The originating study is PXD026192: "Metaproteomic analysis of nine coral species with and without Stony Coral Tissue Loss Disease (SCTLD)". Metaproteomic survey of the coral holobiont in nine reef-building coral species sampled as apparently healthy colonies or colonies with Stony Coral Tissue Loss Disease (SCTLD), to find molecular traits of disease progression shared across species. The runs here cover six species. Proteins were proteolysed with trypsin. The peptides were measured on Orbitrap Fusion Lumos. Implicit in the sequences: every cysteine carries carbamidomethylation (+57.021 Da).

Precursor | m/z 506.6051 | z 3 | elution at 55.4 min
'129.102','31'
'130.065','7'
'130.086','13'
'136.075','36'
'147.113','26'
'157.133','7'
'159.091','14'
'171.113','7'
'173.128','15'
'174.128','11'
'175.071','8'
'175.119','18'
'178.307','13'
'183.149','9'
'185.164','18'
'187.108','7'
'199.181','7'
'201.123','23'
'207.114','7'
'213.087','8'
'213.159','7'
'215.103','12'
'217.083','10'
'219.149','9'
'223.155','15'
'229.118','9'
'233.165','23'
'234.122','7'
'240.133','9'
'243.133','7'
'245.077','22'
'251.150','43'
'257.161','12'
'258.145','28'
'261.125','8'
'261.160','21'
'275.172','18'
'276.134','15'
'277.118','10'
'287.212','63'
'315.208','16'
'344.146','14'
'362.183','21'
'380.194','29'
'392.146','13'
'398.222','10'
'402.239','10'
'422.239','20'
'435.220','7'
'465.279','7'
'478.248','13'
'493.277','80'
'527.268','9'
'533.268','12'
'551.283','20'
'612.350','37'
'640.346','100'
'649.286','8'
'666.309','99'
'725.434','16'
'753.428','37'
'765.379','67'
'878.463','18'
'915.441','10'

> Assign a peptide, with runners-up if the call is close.
HLELFLVDEFQK (prob. 99%)

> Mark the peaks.
- 129.102: y1-H2O
- 130.086: y1-NH3
- 147.113: y1
- 185.164: LV-CO internal
- 187.108: VD-CO internal
- 213.159: LV internal
- 215.103: VD internal
- 217.083: DE-CO internal
- 223.155: a2
- 233.165: LF-CO internal
- 243.133: LE internal
- 245.077: DE internal
- 251.150: b2
- 257.161: y2-H2O
- 258.145: y2-NH3
- 261.160: LF internal
- 275.172: y2
- 276.134: FQ internal
- 277.118: EF internal
- 344.146: VDE internal
- 362.183: b3-H2O
- 380.194: b3
- 392.146: DEF internal
- 422.239: y3
- 465.279: a4
- 493.277: b4
- 533.268: y4-H2O
- 551.283: y4
- 612.350: a5
- 640.346: b5
- 649.286: y5-NH3
- 666.309: y5
- 725.434: a6
- 753.428: b6
- 765.379: y6
- 878.463: y7

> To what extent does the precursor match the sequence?
Referenced to the computed m/z of 506.6048, the error is +0.6 ppm.

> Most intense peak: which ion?
m/z 640.346 = b5; the first 5 residues (HLELF), charge 1+.

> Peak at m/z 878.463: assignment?
The peak at m/z 878.463 is the ion y7, which here means the last 7 residues (LVDEFQK), charge 1+.

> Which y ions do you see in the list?
y1, y2, y3, y4, y5, y6 and y7.